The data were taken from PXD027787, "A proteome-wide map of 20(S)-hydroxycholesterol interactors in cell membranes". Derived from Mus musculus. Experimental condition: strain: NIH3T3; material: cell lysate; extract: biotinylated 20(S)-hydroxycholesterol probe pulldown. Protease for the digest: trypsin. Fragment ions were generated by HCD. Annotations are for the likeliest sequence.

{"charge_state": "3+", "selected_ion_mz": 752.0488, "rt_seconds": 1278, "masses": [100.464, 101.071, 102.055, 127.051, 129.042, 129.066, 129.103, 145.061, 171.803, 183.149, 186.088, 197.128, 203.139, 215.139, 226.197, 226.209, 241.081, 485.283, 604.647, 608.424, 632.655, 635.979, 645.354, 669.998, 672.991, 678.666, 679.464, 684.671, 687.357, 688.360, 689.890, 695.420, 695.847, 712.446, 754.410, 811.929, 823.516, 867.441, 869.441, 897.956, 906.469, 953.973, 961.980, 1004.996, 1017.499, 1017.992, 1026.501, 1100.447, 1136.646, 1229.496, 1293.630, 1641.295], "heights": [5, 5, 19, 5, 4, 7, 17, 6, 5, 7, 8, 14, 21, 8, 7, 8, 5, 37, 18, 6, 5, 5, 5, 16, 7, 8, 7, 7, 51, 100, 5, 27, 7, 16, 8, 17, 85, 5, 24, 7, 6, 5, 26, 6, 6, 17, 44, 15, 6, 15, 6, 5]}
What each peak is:
- 101.071: immonium Q
- 102.055: immonium E
- 145.061: b1
- 186.088: int. GQ
- 203.139: y2
- 485.283: b4
- 689.890: b12++
- 695.420: b6
- 754.410: b13++
- 811.929: b14++
- 823.516: b7
- 869.441: b15++
- 897.956: b16++
- 961.980: b17++
- 1017.499: b18-H2O++
- 1017.992: b18-NH3++
- 1026.501: b18++
- 1136.646: b10
Best hit: (carb)-TALRPLKPSENKEDDGQEIA [0.80]
Neutral mass: 2253.125 Da